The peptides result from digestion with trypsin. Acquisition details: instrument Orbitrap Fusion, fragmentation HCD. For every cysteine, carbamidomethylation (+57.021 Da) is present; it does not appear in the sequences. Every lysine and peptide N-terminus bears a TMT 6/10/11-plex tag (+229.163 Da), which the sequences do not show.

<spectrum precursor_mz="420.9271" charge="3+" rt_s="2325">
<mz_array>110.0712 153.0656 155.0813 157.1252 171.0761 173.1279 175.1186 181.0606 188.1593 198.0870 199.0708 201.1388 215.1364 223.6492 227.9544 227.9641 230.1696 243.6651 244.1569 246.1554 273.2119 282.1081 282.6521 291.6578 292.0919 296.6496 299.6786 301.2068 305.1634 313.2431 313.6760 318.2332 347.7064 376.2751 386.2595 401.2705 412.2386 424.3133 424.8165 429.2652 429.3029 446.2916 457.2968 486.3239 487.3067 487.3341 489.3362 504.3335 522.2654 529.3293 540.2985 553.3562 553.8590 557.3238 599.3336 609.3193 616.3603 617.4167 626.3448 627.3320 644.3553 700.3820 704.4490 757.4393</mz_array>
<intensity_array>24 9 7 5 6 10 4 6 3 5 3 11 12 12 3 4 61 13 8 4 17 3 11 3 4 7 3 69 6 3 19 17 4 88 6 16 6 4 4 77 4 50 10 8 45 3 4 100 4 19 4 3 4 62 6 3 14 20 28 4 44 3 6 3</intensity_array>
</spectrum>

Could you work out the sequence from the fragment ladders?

The 3+ precursor at m/z 420.9271 corresponds to a neutral mass of 1259.759 Da.

y ladder (C-terminus first), start = water + proton (19.018):
y1 376.2751: +357.2573 = K(+229.16)
y2 504.3335: +128.0584 = Q
y3 617.4167: +113.0832 = L/I
y4 704.4490: +87.0323 = S
From the last y ion to the intact peptide (MH+): 556.32 = unidentified residues

b series, read from the N-terminus, starting from a proton (1.007):
b1 301.2068: +300.1995 = A with the terminal +229.16
b2 429.2652: +128.0584 = Q
b3 557.3238: +128.0586 = Q
b4 644.3553: +87.0315 = S
b5 757.4393: +113.0840 = L/I
Remainder from the last b ion to MH+ minus water: 485.32 = a gap consistent with K(+229.16) + Q

The peptide in the match is AQQSLQK, at 1259.760 Da by calculation. Note that the steps do not separate L from I.

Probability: 99%
Labelled peaks: 230.1696 = tag ion | 244.1569 = y2-NH3^2 | 273.2119 = a1 | 301.2068 = b1 | 376.2751 = y1 | 401.2705 = a2 | 412.2386 = b2-NH3 | 429.2652 = b2 | 486.3239 = y2-H2O | 487.3067 = y2-NH3 | 504.3335 = y2 | 529.3293 = a3 | 540.2985 = b3-NH3 | 557.3238 = b3 | 616.3603 = a4 | 617.4167 = y3 | 626.3448 = b4-H2O | 627.3320 = b4-NH3 | 644.3553 = b4 | 704.4490 = y4 | 757.4393 = b5